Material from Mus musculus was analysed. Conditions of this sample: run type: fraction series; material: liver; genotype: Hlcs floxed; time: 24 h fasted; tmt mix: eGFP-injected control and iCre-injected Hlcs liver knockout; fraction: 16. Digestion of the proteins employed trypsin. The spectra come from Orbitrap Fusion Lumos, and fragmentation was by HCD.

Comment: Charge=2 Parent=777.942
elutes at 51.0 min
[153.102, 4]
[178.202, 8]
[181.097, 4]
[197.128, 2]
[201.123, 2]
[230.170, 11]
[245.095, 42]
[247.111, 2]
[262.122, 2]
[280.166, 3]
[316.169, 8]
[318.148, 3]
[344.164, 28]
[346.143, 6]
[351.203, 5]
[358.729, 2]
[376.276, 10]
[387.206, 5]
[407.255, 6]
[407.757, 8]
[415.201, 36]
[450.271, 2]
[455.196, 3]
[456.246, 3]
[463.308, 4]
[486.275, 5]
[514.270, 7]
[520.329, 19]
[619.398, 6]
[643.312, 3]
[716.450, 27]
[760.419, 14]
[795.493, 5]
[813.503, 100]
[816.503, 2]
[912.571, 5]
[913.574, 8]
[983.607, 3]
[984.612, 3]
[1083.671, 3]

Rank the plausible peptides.
EVPM(ox)VAVPPVGSK(tmt)
Confidence in the match: strong

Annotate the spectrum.
197.13 internal VP | 201.12 a2 | 230.17 tag ion | 245.10 internal PM(ox) | 247.11 internal M(ox)V | 318.15 internal M(ox)VA | 344.16 internal VPM(ox) | 351.20 internal PPVG | 376.28 y1 | 407.26 y6++ | 415.20 internal PM(ox)VA | 455.20 b4-H2O | 463.31 y2 | 514.27 internal PM(ox)VAV | 520.33 y3 | 619.40 y4 | 643.31 b6 | 716.45 y5 | 795.49 y6-H2O | 813.50 y6 | 912.57 y7 | 983.61 y8